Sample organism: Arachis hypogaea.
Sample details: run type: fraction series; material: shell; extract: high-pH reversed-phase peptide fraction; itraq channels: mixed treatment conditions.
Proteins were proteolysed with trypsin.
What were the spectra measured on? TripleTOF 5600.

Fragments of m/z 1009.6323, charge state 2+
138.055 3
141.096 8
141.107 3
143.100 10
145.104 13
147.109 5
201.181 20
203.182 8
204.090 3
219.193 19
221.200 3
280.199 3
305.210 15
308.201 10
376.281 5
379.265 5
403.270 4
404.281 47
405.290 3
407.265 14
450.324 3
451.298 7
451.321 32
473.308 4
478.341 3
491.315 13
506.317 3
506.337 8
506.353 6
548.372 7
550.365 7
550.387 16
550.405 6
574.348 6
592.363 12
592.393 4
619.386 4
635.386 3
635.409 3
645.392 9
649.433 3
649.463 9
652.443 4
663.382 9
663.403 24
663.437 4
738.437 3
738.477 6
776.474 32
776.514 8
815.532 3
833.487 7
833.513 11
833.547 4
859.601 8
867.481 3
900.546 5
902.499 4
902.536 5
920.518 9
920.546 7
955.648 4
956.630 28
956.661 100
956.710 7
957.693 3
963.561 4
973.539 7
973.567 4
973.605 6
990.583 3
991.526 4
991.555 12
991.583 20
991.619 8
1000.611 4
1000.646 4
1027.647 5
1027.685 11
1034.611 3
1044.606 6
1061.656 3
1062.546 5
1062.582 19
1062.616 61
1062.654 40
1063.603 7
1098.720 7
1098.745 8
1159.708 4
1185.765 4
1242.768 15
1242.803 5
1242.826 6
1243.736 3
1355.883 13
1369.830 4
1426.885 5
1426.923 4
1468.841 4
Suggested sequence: [+304.2054]-VSTALGSAAPPLVVK[+304.2054]
Est. probability: 0.99
Lower-ranked matches: none close
Cleavages seen: 13 of 14; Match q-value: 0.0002
Labelled peaks: 376.281 a1+, 404.281 b1+, 407.265 internal-PPLV, 451.321 y1+, 473.308 b2-H2O+, 491.315 b2+, 506.337 internal-PPLVV, 550.387 y2+, 574.348 b3-H2O+, 592.363 b3+, 635.409 a4+, 645.392 b4-H2O+, 649.463 y3+, 663.403 b4+, 776.474 b5+, 833.513 b6+, 859.601 y5+, 902.536 b7-H2O+, 920.546 b7+, 956.630 y6+, 973.567 b8-H2O+, 991.583 b8+, 1000.611 p-H2O++, 1027.685 y7+, 1044.606 b9-H2O+, 1062.616 b9+, 1098.720 y8+, 1185.765 y9+, 1242.768 y10+, 1355.883 y11+, 1426.885 y12+, 1468.841 b13+